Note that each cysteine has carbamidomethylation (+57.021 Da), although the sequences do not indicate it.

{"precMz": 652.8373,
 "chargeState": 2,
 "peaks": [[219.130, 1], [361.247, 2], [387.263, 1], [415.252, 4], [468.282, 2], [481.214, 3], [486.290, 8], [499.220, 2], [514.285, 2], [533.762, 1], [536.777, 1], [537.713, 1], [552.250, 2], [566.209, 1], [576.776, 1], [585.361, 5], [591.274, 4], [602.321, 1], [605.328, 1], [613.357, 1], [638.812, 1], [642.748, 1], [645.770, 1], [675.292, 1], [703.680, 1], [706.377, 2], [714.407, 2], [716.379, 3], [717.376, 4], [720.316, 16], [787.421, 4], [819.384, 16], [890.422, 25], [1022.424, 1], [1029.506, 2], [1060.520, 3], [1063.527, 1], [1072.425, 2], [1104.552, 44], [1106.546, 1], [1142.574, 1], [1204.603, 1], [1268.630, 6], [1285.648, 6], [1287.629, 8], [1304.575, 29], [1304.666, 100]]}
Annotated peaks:
591.274,y5
720.316,y6
819.384,y7
890.422,y8
1104.552,y9
415.252,b3
486.290,b4
585.361,b5
714.407,b6
1029.506,b9
468.282,b4-H2O
387.263,a3
1304.666,precursor
514.285,internal K[hydroxyisobutyryl]AVE
Peptide matches:
1) TVK[hydroxyisobutyryl]AVEDEATR - probable
Modifications: hydroxyisobutyrylation on K3
Formula: C54H93N15O22
Monoisotopic mass: 1303.6620 Da
Cleavages seen: 6 of 10
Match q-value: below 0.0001
Source protein: Talin-2 (Tln2, Q71LX4)
Position in protein: 2043-2053
Protein's organism: Mus musculus
Precursor neutral mass: 1303.660 Da

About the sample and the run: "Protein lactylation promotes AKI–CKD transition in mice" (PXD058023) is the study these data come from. Organism of origin: Mus musculus. Conditions of this sample: material: kidney. Peptides were generated by digestion with trypsin. The data come from timsTOF Pro. Fragment peaks have been charge-reduced to 1+ wherever their charge could be determined.